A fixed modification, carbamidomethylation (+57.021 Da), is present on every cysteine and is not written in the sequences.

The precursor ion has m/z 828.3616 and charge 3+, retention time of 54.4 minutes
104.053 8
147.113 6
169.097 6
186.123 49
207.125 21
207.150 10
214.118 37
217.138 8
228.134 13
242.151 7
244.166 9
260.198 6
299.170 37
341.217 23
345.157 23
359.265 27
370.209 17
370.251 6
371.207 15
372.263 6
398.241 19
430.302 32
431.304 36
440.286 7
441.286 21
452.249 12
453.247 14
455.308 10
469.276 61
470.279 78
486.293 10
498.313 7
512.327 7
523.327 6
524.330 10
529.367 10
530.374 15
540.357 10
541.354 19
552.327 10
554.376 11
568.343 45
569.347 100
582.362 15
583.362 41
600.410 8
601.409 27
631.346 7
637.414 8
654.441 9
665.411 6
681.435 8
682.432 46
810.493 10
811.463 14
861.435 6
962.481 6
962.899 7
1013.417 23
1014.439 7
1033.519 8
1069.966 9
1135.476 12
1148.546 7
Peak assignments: 147.11 y1, 244.17 y2, 372.26 y3, 631.35 y6, 861.44 y8, 962.48 y9, 1033.52 y10, 1148.55 y11, 962.90 y18(2+), 1013.42 y19(2+), 1069.97 y20(2+), 1135.48 y21(2+), 214.12 b2, 345.16 b3, 469.28 y4-H2O, 186.12 a2, 104.05 immonium M
Potential peptides:
1) NVMITTDDDSDQDATTESGDKPK, probability 0.99
Monoisotopic mass: 2482.0653 Da | Precursor error: -0.9 ppm | Intensity explained: 24% | Cleavages seen: 12 of 22 | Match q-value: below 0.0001

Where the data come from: Protease for the digest: trypsin. The technique used to fragment the peptides was HCD.